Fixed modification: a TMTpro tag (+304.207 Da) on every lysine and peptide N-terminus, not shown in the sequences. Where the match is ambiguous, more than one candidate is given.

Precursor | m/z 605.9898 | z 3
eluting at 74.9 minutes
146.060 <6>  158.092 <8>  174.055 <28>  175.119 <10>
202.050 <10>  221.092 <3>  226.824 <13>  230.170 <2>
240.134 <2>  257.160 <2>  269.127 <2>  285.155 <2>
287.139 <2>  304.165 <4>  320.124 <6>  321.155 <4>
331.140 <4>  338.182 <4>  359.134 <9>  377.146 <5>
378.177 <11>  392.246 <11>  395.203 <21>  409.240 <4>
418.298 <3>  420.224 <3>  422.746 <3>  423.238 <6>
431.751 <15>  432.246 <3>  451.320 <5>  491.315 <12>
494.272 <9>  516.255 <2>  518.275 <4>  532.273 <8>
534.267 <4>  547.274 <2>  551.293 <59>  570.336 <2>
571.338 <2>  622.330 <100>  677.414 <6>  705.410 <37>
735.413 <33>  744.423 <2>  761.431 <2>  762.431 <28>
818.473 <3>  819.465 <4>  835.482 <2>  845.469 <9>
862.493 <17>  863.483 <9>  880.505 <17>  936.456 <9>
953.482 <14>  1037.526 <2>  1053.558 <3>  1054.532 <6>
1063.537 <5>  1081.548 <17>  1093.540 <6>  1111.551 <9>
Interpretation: SVDVGTW[+31.9898]IAGVGYR (very likely)
PTMs: dioxidation on W7
Monoisotopic mass: 1814.9488 Da
Error: -0.7 ppm
Backbone bonds with an ion: 12 of 13
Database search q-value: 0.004
Residues whose order the peaks leave open: D3-V4
Labelled peaks: y6 622.330, y5 551.293, b4 705.410, y7 735.413, b5 762.431, y3 395.203, b7 1081.548, y8 953.482, b2 491.315, b1 392.246, y3-NH3 378.177, y1 175.119, GTW[+31.9898]-H2O internal 359.134, y10 1111.551, b6-H2O 845.469, y8-NH3 936.456, b6 863.483, y4 494.272, y1-NH3 158.092, y10-H2O 1093.540, y9 1054.532, a4 677.414, TW[+31.9898] internal 320.124, GTW[+31.9898] internal 377.146, b7-H2O 1063.537, y2 338.182, y2-NH3 321.155, y5-NH3 534.267, a7 1053.558, GY internal 221.092, a6 835.482, y10-H2O^2 547.274, AGVG internal 285.155, b5-H2O 744.423

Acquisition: Proteins were subjected to digestion with trypsin. For these measurements the instrument was Orbitrap Fusion Lumos.